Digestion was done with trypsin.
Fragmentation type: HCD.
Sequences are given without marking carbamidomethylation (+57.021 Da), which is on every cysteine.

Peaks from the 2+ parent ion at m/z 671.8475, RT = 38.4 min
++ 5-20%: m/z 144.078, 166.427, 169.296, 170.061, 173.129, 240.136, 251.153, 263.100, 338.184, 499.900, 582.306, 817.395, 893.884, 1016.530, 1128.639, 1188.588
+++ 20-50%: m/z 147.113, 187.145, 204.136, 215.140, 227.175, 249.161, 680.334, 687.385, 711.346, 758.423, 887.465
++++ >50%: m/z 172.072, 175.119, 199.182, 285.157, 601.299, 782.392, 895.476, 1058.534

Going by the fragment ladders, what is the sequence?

The precursor at m/z 671.8475 with charge 2+ has a neutral mass of 1341.680 Da.

The y series is read from the C-terminus and starts from water plus a proton (19.018):
y1 175.119: +156.101 = R
y2 338.184: +163.065 = Y
y4 582.306: +244.122 = maybe F + P, or L/I + M; order not shown
y5 711.346: +129.040 = E
y6 782.392: +71.046 = A
y7 895.476: +113.084 = L/I
y8 1058.534: +163.058 = Y
Delta (MH+ - last y): 284.15 = maybe Q + R; order not shown

For the b series, read from the N-terminus and start from a proton (1.007):
b2 172.072: +171.065 = maybe G + N; order not shown
b3 285.157: +113.085 = L/I

Combined: {171.065}LYLAE{244.122}YR. These steps give only the mass of each gap. L stands for leucine or isoleucine, which have the same mass.

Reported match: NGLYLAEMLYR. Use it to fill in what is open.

NG accounts for the 171.065 gap (calc. 171.064).
ML accounts for the 244.122 gap (calc. 244.125).
Calculated mass 1341.675 Da; observed 1341.680 Da.

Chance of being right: 0.99
Labelled peaks:
175.119	y1
338.184	y2
582.306	y4
711.346	y5
782.392	y6
895.476	y7
1058.534	y8
172.072	b2
285.157	b3
144.078	a2